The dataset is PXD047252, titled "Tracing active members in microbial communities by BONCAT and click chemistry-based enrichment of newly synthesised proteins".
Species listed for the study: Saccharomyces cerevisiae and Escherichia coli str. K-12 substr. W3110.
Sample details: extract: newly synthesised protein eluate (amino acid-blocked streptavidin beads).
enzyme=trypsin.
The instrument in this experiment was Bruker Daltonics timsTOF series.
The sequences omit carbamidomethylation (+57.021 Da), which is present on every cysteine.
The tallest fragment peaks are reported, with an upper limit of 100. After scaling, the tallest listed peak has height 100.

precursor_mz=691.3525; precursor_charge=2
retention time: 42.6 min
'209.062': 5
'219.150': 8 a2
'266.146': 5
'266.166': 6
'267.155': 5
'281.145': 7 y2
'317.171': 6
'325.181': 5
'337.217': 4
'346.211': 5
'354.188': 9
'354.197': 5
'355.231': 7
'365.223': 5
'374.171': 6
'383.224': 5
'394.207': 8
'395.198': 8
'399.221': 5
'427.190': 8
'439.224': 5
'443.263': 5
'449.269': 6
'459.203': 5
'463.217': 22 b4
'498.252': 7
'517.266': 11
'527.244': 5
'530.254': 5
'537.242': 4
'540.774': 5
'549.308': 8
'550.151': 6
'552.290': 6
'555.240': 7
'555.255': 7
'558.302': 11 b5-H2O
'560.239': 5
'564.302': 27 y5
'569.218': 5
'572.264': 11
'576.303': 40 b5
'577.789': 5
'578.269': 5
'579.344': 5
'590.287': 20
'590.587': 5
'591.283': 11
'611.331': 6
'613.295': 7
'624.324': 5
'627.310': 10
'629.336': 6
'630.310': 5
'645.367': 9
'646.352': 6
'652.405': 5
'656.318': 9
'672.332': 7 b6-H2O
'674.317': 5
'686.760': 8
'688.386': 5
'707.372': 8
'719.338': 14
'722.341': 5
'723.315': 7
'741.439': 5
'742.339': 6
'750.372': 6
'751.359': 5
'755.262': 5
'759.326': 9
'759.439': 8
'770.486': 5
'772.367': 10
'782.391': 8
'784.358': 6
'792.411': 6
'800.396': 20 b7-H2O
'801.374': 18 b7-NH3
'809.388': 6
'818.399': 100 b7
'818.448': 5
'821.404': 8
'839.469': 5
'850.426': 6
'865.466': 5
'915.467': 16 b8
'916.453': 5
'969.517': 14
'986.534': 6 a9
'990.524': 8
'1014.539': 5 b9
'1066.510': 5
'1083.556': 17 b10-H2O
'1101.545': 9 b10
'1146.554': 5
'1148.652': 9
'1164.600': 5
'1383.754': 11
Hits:
1. FVTDLNQPVSVY (confidence 0.99)
Intensity explained: 36%
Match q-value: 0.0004
Protein: Inosine-5'-monophosphate dehydrogenase (guaB, P0ADG8)
Protein positions: 141-152
Species: Escherichia coli